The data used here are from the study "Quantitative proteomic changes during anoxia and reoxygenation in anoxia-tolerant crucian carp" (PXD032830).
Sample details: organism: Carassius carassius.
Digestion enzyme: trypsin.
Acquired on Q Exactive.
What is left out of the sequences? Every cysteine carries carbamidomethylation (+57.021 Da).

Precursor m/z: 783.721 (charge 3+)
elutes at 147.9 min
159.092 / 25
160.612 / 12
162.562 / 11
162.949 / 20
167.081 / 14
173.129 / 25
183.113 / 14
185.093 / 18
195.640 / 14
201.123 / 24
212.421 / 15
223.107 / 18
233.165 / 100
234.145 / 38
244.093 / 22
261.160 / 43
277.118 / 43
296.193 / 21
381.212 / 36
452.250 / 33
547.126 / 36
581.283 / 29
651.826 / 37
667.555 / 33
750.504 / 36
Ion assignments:
233.165	a2
234.145	y2
261.160	b2
381.212	y3
452.250	y4
581.283	y5
ID: LFIGGLSYETTEQSLEEAFSK 0.90
Modifications: none
Molecular formula: C106H161N23O37
Share of listed intensity explained: 39%
Neutral mass: 2348.141 Da
Residues the ladder does not order: L1-F2, I3-E16, S20-K21